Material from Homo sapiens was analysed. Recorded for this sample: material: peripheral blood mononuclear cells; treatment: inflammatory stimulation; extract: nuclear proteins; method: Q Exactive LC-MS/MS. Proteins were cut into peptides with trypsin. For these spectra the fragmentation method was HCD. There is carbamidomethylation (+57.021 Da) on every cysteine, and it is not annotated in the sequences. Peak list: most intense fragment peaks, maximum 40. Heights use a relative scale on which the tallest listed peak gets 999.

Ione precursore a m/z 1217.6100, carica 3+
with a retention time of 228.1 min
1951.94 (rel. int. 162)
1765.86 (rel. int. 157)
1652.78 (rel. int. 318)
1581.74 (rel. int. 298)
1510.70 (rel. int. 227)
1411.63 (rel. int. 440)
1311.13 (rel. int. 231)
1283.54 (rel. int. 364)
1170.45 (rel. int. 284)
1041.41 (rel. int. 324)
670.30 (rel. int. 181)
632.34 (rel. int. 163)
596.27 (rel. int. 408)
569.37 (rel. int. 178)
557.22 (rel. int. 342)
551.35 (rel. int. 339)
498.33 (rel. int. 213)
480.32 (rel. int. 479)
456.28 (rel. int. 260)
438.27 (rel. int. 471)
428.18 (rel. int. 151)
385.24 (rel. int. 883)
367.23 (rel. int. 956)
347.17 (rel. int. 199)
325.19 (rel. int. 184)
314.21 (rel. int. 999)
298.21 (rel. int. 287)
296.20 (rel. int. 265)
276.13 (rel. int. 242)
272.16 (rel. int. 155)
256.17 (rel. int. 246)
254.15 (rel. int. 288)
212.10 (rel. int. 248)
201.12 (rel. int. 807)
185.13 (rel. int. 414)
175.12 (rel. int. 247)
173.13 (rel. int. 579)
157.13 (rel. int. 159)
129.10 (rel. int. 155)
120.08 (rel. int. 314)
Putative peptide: SILALAFQANPNSEEIWLAAVKLESENDEYER picked at isotope +1 (very likely)
Mods: none | Formula: C162H249N41O55 | Bond coverage: 17 of 31 | Protein match: Pre-mRNA-processing factor 6 (PRPF6, O94906) | Residues: 629-660 | Organism: Homo sapiens | Precursor neutral mass: 3649.808 Da (M+1 peak) | Order not fixed by the main ion series: S1-I2, F7-N10, P11-I16, S25-D28, E29-E31
Matched peaks:
y1: 175.12
y4: 596.27
y8: 1041.41
y9: 1170.45
y10: 1283.54
y11: 1411.63
y12: 1510.70
y13: 1581.74
y14: 1652.78
y15: 1765.86
y16: 1951.94
y22++: 1311.13
b2: 201.12
b3: 314.21
b4: 385.24
b5: 498.33
b6: 569.37
b3-H2O: 296.20
b4-H2O: 367.23
b5-H2O: 480.32
b6-H2O: 551.35
a2: 173.13
internal LA-CO: 157.13
internal LA: 185.13
internal NP: 212.10
internal ALA: 256.17
internal FQ: 276.13
internal ILA: 298.21
internal AFQ: 347.17
internal PNSE: 428.18
internal PNSEE: 557.22
internal PNSEEI: 670.30
F immonium: 120.08